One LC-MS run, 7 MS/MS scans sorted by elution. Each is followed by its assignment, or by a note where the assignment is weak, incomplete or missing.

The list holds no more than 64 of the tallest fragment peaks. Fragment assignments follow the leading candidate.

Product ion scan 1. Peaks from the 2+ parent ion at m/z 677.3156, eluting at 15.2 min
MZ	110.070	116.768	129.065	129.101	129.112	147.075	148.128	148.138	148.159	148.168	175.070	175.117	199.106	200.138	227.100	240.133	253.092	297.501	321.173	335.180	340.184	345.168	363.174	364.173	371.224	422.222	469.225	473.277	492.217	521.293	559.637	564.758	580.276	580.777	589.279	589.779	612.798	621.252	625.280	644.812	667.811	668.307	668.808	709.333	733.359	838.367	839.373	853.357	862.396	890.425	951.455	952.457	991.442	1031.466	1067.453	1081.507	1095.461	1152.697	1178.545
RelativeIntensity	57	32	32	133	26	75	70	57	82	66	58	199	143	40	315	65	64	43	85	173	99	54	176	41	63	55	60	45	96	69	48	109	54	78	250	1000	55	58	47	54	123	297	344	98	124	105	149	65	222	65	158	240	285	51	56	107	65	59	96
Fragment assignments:
668.81  parent-H2O++ 13C
668.31  parent-H2O++
991.44  y8
862.40  y7
175.12  y1
363.17  b3
335.18  a3
733.36  y6
564.76  y9++
492.22  b4
621.25  b5
110.07  Imm-H
345.17  b3-H2O
473.28  y4
129.11  Imm-R
Ranking:
- KN[-17.0265]HEEEMNALR	75%

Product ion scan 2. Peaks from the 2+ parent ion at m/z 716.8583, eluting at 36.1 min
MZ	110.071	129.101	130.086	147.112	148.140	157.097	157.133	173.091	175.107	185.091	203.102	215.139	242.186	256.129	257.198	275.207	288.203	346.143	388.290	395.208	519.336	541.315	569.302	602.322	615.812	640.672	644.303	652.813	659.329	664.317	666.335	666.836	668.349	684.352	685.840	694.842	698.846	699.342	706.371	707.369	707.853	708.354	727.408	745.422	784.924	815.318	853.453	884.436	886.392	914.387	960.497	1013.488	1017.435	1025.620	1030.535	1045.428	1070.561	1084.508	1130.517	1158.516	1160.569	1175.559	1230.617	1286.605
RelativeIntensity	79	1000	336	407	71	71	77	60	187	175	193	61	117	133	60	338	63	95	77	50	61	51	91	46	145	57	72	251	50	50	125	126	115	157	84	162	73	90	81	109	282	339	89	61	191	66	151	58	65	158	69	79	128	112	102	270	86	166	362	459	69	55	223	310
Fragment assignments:
129.10  y1-H2O
1158.52  b10
147.11  y1
1130.52  a10
708.35  parent-H2O++ 13C
275.21  y2
130.09  y1-NH3
1286.61  b11
707.85  parent-H2O++
1045.43  b9
1230.62  y10
203.10  b2
175.11  a2
185.09  b2-H2O
914.39  b8
615.81  y10++
256.13  b3-H2O
1017.44  a9
666.84  y11++ 13C
666.34  y11++
242.19  internal LK
1030.54  y8
388.29  y3
815.32  b7
886.39  a8
519.34  y4
257.20  y2-H2O
173.09  internal TA
Ranking:
- TTAENEFVMLKK and a sodium ion in place of a proton (+21.982 Da), position not fixed by the fragments	90%
Protein's organism: Homo sapiens

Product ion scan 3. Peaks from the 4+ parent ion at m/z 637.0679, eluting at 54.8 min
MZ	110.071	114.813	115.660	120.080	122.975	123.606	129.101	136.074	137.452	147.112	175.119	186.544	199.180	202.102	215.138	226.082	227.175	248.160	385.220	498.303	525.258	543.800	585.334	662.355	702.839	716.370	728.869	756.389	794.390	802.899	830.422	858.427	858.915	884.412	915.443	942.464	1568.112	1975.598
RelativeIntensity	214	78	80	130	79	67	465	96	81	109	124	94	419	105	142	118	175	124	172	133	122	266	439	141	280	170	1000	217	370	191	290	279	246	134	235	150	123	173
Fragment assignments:
728.87  b13++
129.10  y1-H2O
585.33  y5
199.18  internal LL-CO
794.39  b14++
830.42  y7
858.43  b15++
915.44  b16++
110.07  Imm-H
227.18  internal LL
385.22  y3
716.37  y6
498.30  y4
248.16  y2
147.11  y1
Ranking:
- KLLEGEESRLES[+27.9949]GMQNMSIHTK	15%
- KLLEGEES[+27.9949]RLESGMQNMSIHTK	15%
Same sequence; the site is what is uncertain.

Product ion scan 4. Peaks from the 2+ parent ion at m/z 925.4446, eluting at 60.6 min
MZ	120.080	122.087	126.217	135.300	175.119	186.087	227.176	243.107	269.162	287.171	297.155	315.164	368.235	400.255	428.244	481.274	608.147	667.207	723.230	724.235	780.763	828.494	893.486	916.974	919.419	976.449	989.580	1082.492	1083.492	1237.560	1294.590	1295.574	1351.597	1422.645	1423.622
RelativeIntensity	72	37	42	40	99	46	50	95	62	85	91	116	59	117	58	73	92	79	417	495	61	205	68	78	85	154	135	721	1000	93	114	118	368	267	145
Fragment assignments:
1351.60  y17
1422.65  y18
976.45  y12
400.26  a5
315.16  b4
1294.59  y16
175.12  y1
243.11  internal AGGG
1237.56  y15
297.16  b4-H2O
919.42  y11
287.17  a4
481.27  b6-H2O
120.08  Imm-F
428.24  b5
186.09  internal AGG
Ranking:
- GGSLLAGGGGFGGGSLSGGGGS[+27.9949]R	10%
- GGSLLAGGGGFGGGS[+27.9949]LSGGGGSR	10%
- GGSLLAGGGGFGGGSLS[+27.9949]GGGGSR	10%
Same sequence; the site is what is uncertain.

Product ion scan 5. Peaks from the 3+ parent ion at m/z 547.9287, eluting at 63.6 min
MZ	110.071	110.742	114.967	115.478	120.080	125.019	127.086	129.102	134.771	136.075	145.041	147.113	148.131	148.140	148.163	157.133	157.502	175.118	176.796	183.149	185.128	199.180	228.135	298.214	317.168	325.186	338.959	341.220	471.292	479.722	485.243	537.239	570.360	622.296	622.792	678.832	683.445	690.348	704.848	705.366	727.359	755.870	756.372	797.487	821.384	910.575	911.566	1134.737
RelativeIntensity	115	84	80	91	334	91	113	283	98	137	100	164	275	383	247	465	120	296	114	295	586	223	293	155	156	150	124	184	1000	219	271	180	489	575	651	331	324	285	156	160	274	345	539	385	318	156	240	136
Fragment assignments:
622.79  y11++ 13C
622.30  y11++
756.37  y14++ 13C
755.87  y14++
678.83  y12++
821.38  b8
175.12  y1
690.35  y6
727.36  y13++
485.24  y13+++
479.72  y8++
537.24  y9++
325.19  internal GPLG
110.07  Imm-H
Ranking:
- MGPLGLDHMAS[+27.9949]SIER	45%
- MGPLGLDHMASS[+27.9949]IER	45%
Same sequence; the site is what is uncertain.
Protein's organism: Homo sapiens

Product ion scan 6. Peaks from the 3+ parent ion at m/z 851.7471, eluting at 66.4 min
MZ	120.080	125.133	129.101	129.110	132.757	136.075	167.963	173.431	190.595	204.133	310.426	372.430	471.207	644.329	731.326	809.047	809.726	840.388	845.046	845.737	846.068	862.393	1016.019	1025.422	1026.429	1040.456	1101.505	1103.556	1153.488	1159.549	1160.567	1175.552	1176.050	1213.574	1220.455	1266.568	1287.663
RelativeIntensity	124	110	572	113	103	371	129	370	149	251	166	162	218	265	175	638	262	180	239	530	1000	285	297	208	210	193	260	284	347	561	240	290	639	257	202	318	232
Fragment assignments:
846.07  parent-NH3+++
1176.05  b20++ 13C
129.10  y1-H2O
1159.55  y10
845.74  parent-H2O+++
136.08  Imm-Y
1153.49  b10
1266.57  b11
1175.55  b20++
644.33  y11++
204.13  y2
1287.66  y11
1026.43  b9 13C
1025.42  b9
731.33  b7
Ranking:
- SRAEAESMYQIKYEELQSLAGK plus a sodium ion in place of a proton (+21.982 Da), site not determined	40%

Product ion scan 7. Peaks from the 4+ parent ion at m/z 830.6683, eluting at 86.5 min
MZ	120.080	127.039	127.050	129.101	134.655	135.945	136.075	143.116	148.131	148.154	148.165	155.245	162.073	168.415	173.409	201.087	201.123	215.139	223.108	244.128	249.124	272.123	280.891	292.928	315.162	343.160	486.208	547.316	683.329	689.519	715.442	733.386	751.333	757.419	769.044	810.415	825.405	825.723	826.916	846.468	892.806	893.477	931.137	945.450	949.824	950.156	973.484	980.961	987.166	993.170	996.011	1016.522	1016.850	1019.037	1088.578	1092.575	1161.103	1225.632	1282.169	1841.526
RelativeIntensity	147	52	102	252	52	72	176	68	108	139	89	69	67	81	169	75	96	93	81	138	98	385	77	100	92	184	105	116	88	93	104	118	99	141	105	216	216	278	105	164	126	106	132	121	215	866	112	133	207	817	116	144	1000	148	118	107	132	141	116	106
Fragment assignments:
1016.85  y28+++
950.16  y26+++
993.17  y27+++
272.12  b3
129.10  y1-H2O
825.41  b23+++
343.16  b4
846.47  y8
1019.04  y19++
120.08  Imm-F
1225.63  y22++
244.13  a3
931.14  y25+++
1161.10  y21++
892.81  y24+++
1088.58  y10
733.39  y7
1282.17  y23++
547.32  y5
1092.58  y20++
201.12  internal TV
201.09  internal AE
Ranking:
- GDVAEGDLIEHFSQ[+0.9840]FGTVEKAEIIADKQSGK	65%
- GDVAEGDLIEHFSQFGTVEKAEIIADKQSGK picked at isotope +1	10%
The extra dalton could be deamidation or an isotope peak.

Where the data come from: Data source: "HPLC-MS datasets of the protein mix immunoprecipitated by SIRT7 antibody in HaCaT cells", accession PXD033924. The specimen is from Homo sapiens. Sample conditions: strain: HaCaT; material: keratinocyte cell lysate; medium: DMEM with 10% fetal bovine serum. Digest: trypsin. Tandem mass spectra were obtained on Orbitrap Fusion by means of HCD fragmentation.